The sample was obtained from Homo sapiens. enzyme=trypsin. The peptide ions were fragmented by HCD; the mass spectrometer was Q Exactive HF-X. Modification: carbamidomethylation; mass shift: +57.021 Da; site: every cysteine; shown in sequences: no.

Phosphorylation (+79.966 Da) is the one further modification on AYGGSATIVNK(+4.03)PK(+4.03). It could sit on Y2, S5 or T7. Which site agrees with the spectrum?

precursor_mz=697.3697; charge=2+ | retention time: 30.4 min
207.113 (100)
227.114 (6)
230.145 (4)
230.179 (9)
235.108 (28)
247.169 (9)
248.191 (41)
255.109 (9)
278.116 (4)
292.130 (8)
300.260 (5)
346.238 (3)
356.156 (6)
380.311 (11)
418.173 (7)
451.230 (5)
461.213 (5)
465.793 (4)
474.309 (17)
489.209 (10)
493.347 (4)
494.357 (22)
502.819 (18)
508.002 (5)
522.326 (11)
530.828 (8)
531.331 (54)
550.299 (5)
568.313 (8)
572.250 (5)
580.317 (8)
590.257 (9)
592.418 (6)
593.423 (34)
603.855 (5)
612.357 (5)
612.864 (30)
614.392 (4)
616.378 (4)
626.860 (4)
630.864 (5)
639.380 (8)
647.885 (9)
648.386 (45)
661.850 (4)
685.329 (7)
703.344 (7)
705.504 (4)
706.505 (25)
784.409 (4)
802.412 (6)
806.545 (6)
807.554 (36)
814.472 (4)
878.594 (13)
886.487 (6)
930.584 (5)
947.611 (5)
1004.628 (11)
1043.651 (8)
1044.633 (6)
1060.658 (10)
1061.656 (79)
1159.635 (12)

The modification lies on S5, hence AYGGS(+79.97)ATIVNK(+4.03)PK(+4.03). What is seen for y7 at 807.554 and y8 at 878.594 fits S5 and does not fit T7. The fragment evidence, b2 at 235.108, b3 at 292.130 and y11 at 1159.635, agrees with S5 but not with Y2.

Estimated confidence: almost certain, 99%
Fragment matches: 207.113 -> a2, 230.179 -> y2-H2O, 235.108 -> b2, 247.169 -> internal-NK(+4.03), 248.191 -> y2, 278.116 -> internal-YGG, 292.130 -> b3, 346.238 -> internal-VNK(+4.03), 380.311 -> y3, 418.173 -> b5-H3PO4, 474.309 -> y9-H3PO4^2, 489.209 -> b6-H3PO4, 494.357 -> y4, 502.819 -> y10-H3PO4^2, 531.331 -> y11-H3PO4^2, 580.317 -> y11^2, 590.257 -> b7-H3PO4, 593.423 -> y5, 612.864 -> y12-H3PO4^2, 648.386 -> parent-H3PO4^2, 661.850 -> y12^2, 703.344 -> b8-H3PO4, 706.505 -> y6, 802.412 -> b9-H3PO4, 807.554 -> y7, 878.594 -> y8, 947.611 -> y9-H3PO4, 1004.628 -> y10-H3PO4, 1061.656 -> y11-H3PO4, 1159.635 -> y11